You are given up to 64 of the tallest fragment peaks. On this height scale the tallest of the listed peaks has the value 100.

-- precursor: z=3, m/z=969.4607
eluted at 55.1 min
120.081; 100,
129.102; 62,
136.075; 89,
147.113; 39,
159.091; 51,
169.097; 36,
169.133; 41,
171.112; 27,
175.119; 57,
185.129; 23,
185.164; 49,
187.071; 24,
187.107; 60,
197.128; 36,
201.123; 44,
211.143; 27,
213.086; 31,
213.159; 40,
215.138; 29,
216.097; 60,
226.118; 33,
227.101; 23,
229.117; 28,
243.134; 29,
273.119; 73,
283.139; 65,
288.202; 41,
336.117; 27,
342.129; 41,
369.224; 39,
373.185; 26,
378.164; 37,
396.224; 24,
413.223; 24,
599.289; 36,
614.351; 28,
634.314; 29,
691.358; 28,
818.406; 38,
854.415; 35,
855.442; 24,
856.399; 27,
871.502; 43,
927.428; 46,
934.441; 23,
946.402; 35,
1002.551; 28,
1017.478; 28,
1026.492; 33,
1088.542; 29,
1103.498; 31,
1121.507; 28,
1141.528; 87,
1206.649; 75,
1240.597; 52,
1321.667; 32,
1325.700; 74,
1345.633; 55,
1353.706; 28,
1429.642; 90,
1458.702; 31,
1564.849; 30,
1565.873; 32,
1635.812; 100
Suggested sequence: SQGMTFEYVDIPANLVDVAQEWHEK (confidence 90%)
Elemental formula: C130H192N32O42S; Theoretical neutral mass: 2905.3593 Da; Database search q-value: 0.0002; Neutral mass: 2905.360 Da; Residues whose order the peaks leave open: S1-Q2, M4-I11, P12-L15, Q20-E21, W22-E24
Fragment assignments:
F immonium	120.081
y1-H2O	129.102
Y immonium	136.075
y1	147.113
W immonium	159.091
b2	216.097
b3	273.119
int. PAN	283.139
int. TFE	378.164
int. IPAN	396.224
y4	599.289
y14²⁺	818.406
y6	856.399
y7	927.428
y8	1026.492
y9	1141.528
y10	1240.597
y14	1635.812

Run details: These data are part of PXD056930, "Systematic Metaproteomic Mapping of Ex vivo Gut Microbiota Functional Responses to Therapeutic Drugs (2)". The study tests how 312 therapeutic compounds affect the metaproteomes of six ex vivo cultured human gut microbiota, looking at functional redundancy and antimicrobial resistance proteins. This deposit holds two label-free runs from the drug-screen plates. Conditions of this sample: organism: human gut metagenome; material: feces (ex vivo cultured gut microbiota). Proteolysis was carried out with trypsin. The mass spectrometer used was Orbitrap Exploris 480, with HCD as the fragmentation method.